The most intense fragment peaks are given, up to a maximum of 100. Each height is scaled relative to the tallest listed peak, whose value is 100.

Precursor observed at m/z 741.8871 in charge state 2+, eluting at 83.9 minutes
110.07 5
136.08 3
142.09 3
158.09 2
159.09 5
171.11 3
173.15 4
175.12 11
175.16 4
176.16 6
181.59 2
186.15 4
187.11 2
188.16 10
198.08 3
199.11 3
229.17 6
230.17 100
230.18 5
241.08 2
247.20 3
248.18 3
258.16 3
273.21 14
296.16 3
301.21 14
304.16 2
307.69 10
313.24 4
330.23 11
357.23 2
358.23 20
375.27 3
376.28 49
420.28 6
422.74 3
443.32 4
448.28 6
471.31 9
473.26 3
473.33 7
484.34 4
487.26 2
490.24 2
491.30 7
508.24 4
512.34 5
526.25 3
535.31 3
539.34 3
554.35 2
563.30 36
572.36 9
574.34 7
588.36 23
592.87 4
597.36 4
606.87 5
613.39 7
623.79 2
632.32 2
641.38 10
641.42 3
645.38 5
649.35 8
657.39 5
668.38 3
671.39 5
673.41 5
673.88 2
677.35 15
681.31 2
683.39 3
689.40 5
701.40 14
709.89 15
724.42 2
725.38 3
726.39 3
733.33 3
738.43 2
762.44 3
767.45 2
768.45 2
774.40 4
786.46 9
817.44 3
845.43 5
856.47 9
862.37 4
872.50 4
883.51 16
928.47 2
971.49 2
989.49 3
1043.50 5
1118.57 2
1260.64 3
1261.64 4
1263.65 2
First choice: (+229.16)-AFDNPAM(+15.99)DK(+229.16) [secure, 99%]
Modified residues: a TMT 6/10/11-plex tag on the N-terminus, oxidation on M7 and a TMT 6/10/11-plex tag on K9
Elemental formula: C59[13C]8H105N13[15N]2O20S
Theoretical neutral mass: 1481.7590 Da
Intensity explained: 45%
Order taken from the database: none
Annotated peaks: 376.28 (y1), 491.30 (y2), 301.21 (b1), 448.28 (b2), 563.30 (b3), 677.35 (b4), 774.40 (b5), 845.43 (b6), 574.34 (y3-CH4SO), 645.38 (y4-CH4SO), 856.47 (y6-CH4SO), 1118.57 (y8-CH4SO), 928.47 (b7-CH4SO), 1043.50 (b8-CH4SO), 273.21 (a1), 420.28 (a2), 535.31 (a3), 649.35 (a4), 817.44 (a6), 709.89 (prec-CH4SO++), 230.17 (cleaved tag)

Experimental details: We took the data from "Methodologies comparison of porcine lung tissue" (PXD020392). Sample: Sus scrofa domesticus. The sample: material: lung tissue; tmt mix: control and hydrogen sulfide inhalation lung samples; fraction: fraction 4. The enzyme used for digestion was trypsin. The instrument in this experiment was Orbitrap Fusion Lumos; ions were fragmented by HCD.